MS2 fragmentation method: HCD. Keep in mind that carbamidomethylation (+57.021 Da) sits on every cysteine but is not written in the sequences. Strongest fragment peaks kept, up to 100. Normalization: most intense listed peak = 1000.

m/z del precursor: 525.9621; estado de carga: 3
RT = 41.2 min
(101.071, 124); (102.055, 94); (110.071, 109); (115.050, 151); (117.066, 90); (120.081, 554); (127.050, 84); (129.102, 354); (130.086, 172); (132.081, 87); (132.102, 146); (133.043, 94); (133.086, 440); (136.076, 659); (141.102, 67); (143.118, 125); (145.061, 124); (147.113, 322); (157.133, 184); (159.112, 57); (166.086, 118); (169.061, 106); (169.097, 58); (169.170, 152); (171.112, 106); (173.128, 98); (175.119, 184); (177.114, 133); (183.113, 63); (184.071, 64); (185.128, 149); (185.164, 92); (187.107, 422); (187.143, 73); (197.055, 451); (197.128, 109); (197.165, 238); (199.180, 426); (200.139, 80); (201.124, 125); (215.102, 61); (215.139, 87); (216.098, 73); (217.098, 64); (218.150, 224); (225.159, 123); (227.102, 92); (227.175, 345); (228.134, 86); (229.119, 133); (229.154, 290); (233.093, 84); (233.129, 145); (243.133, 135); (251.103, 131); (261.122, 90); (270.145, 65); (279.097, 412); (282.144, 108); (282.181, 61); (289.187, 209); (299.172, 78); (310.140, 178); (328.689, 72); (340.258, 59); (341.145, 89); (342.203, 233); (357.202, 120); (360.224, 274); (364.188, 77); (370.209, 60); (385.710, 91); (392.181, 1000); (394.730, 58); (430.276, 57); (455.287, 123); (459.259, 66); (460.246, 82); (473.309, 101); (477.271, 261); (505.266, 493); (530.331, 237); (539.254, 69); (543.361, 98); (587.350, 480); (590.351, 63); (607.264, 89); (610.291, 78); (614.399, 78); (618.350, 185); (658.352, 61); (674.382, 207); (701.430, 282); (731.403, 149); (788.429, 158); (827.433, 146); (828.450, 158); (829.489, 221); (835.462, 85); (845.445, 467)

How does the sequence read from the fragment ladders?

In neutral form, the 3+ precursor at m/z 525.9621 has a mass of 1574.864 Da.

From a start of water plus a proton (19.018), the y ions read from the C-terminal end:
y1 147.113: +128.095 = K
y2 218.150: +71.037 = A
y3 289.187: +71.037 = A
y4 360.224: +71.037 = A
y5 473.309: +113.085 = L/I
y6 530.331: +57.022 = G
y7 587.350: +57.019 = G
y8 674.382: +87.032 = S
y9 731.403: +57.021 = G
y10 788.429: +57.026 = G
y11 845.445: +57.016 = G
Gap between the last y ion and the whole peptide (MH+): 730.43 = residues left unassigned

Start at 1.007 (a proton) and follow the b series from the N-terminus:
b2 279.097: +278.090 = perhaps D + Y, or F + M, or M + M(+15.99) (order unknown)
b3 392.181: +113.084 = L/I
b4 505.266: +113.085 = L/I
b5 618.350: +113.084 = L/I

Given the precursor mass, the b ion at 618.350 and the y ion at 845.445 break bonds that are 113.08 apart: L/I

These steps get as far as [278.090]LLLLGGGSGGLAAAK, leaving the gaps open. I and L are not distinguished.

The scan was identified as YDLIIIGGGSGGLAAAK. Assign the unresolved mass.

YD weighs 278.090, for the gap of 278.090.
The whole peptide comes to 1574.867 Da, against 1574.864 measured.

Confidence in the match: 99%
Peak identities:
129.102,y1-H2O
130.086,y1-NH3
136.076,immonium Y
147.113,y1
200.139,y2-H2O
201.124,y2-NH3
218.150,y2
228.134,internal-IGG
251.103,a2
279.097,b2
289.187,y3
299.172,internal-GGLA
328.689,y8-H2O 2+
340.258,internal-LII
342.203,internal-DLI
357.202,y9-H2O 2+
360.224,y4
364.188,a3
385.710,y10-H2O 2+
392.181,b3
455.287,internal-DLII
473.309,y5
477.271,a4
505.266,b4
530.331,y6
587.350,y7
590.351,a5
618.350,b5
674.382,y8
731.403,y9
788.429,y10
827.433,y11-H2O
845.445,y11